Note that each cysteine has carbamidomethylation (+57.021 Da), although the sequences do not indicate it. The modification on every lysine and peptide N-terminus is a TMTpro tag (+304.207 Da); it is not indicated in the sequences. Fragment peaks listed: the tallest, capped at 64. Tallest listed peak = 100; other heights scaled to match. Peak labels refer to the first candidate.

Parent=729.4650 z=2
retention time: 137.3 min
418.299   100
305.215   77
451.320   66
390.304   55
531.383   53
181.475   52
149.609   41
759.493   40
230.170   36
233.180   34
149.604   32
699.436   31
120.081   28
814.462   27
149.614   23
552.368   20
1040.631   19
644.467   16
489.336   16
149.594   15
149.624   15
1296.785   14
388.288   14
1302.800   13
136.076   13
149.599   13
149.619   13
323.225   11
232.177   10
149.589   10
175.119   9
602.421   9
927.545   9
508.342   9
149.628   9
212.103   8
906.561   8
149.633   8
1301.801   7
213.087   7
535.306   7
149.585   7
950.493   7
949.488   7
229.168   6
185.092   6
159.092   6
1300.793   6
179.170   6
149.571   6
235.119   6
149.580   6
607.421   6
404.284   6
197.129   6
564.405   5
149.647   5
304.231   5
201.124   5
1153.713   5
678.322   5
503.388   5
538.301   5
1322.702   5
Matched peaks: y1 451.320, y2 552.368, y3 699.436, y4 814.462, y5 927.545, y6 1040.631, b1 418.299, b2 531.383, b3 644.467, b4 759.493, b5 906.561, a1 390.304, a2 503.388, imm(F) 120.081, tag ion 305.215
First choice: ILIDFTK 0.99
Chemical formula: C57[13C]14H118N10[15N]4O17 | Calculated mass: 1456.9150 Da | Intensity explained: 49% | Measured neutral mass: 1456.915 Da | Stretches of unproven order: none

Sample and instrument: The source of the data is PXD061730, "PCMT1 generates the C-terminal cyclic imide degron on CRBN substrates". Species in the dataset: Homo sapiens and Mus musculus. Conditions of this sample: run type: fraction series; material: hippocampus; tmt channels: wild type and Crbn knockout mice (4 each); fraction: 7. The digest was prepared with trypsin. Run on Orbitrap Eclipse, fragmented with HCD.